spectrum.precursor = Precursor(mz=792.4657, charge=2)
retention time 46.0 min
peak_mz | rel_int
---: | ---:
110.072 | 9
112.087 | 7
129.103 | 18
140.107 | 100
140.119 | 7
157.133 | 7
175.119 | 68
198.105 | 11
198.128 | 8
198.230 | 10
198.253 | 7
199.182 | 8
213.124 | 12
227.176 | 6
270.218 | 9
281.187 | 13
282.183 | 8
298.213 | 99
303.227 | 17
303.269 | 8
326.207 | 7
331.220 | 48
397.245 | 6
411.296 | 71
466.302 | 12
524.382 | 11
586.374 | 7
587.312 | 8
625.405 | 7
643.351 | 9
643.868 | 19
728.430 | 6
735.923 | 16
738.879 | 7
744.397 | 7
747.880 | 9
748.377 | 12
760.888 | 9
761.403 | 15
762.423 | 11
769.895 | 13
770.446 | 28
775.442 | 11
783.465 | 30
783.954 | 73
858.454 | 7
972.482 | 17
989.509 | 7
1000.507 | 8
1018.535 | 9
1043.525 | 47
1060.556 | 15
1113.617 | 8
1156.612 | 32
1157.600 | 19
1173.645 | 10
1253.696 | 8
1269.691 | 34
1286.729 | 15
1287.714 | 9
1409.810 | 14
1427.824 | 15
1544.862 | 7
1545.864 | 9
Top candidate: LK(prop)LIANNTTVERR
Confidence: highly likely
Alternatives: none in contention
Modified residues: propionylation on K2; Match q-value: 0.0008; Source protein: Actin-like protein 6A (ACTL6A, O96019); Protein positions: 378-390
Annotated peaks: 112.087 [imm(R-NH3)], 175.119 [y1], 199.182 [int. LI-CO], 227.176 [int. LI], 270.218 [a2], 281.187 [b2-NH3], 298.213 [b2], 331.220 [y2], 411.296 [b3], 524.382 [b4], 587.312 [y10^2+], 643.351 [y5-NH3], 643.868 [y11^2+], 735.923 [y12^2+], 744.397 [y6-NH3], 783.465 [prec-H2O^2+], 783.954 [prec-NH3^2+], 858.454 [y7-NH3], 972.482 [y8-NH3], 989.509 [y8], 1043.525 [y9-NH3], 1060.556 [y9], 1156.612 [y10-NH3], 1173.645 [y10], 1253.696 [b11], 1269.691 [y11-NH3], 1286.729 [y11], 1409.810 [b12]

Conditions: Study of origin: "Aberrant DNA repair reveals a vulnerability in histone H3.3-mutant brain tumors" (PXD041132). The sample is from Homo sapiens. Sample conditions: strain: U2OS; material: cells (histone gel bands from total extract). Protease: trypsin. Mass spectrometer Q Exactive HF, fragmentation HCD.